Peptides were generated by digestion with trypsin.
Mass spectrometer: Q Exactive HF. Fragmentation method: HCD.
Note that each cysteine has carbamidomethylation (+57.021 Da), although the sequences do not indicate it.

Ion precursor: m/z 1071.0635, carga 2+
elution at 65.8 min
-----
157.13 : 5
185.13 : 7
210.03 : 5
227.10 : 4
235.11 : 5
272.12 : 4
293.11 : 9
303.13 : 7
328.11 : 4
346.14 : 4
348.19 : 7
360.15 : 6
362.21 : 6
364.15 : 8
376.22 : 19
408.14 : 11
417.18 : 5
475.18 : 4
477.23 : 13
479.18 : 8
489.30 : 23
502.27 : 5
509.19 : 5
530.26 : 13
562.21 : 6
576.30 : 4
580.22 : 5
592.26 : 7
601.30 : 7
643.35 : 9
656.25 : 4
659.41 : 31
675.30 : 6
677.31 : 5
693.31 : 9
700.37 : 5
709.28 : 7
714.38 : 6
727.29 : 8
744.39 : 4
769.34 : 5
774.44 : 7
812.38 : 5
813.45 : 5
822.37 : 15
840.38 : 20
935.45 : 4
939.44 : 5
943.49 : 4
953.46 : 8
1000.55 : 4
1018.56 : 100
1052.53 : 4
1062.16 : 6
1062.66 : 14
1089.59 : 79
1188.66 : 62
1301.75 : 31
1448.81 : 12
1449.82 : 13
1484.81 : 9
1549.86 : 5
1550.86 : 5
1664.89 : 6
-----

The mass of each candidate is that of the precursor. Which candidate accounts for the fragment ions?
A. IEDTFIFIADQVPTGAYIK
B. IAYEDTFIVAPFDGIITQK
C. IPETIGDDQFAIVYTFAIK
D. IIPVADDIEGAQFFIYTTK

B: IAYEDTFIVAPFDGIITQK. Matched fragment ions of the b and y series: 0 for A, 19 for B, 0 for C and 0 for D.

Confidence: 0.99
Assigned peaks: 157.13 a2, 185.13 b2, 235.11 internal-AY, 293.11 internal-YE, 346.14 internal-AYE-H2O, 348.19 b3, 360.15 internal-PFD, 362.21 internal-TFI, 364.15 internal-AYE, 376.22 y3, 408.14 internal-YED, 417.18 internal-PFDG, 477.23 b4, 479.18 internal-AYED, 489.30 y4, 509.19 internal-YEDT, 530.26 internal-PFDGI, 592.26 b5, 643.35 internal-PFDGII, 659.41 y6, 675.30 b6-H2O, 693.31 b6, 774.44 y7, 812.38 a7, 822.37 b7-H2O, 840.38 b7, 935.45 b8-H2O, 953.46 b8, 1000.55 y9-H2O, 1018.56 y9, 1052.53 b9, 1089.59 y10, 1188.66 y11, 1301.75 y12, 1448.81 y13, 1449.82 y13 isotope, 1549.86 y14, 1550.86 y14 isotope, 1664.89 y15